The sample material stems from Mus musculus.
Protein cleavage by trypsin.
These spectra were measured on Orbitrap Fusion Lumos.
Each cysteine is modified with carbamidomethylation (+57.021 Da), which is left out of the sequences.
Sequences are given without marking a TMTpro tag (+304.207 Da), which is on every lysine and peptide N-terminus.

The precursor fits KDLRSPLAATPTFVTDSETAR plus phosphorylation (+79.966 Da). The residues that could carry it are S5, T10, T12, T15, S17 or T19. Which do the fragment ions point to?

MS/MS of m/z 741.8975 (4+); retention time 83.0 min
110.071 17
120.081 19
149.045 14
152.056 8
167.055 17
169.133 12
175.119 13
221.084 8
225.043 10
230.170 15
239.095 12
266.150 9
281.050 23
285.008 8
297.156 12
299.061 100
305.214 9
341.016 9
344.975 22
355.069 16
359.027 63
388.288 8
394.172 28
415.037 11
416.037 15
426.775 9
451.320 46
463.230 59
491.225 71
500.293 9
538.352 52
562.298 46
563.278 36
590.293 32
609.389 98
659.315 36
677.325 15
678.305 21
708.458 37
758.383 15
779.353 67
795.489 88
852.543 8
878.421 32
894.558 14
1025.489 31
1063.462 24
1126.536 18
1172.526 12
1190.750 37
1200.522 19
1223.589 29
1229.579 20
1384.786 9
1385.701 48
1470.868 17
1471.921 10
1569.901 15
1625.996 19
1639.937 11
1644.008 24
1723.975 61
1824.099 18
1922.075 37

The modification must be on S5, not on T10, to fit b7^3 at 500.293 and b8 at 1569.901. The assignment to S5 agrees with y10 at 1126.536, y11 at 1223.589 and b8 at 1569.901, while the assignment to T12 does not. Evidence: y7 at 779.353, y8 at 878.421 and y9 at 1025.489. Fits S5. Does not fit T15. The peptide is KDLRS[Phospho]PLAATPTFVTDSETAR, with the modification on S5.

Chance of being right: 95%
Matched peaks:
- immonium F, 120.08
- y1, 175.12
- cleaved tag, 305.21
- b2^2, 426.78
- b7^3, 500.29
- y5, 563.28
- y6, 678.31
- y7, 779.35
- b2, 852.54
- y8, 878.42
- y9, 1025.49
- y10, 1126.54
- b5-98, 1190.75
- y11, 1223.59
- b8-98, 1471.92
- b8, 1569.90
- b10-98, 1644.01
- b10-18, 1723.98
- b12-18, 1922.08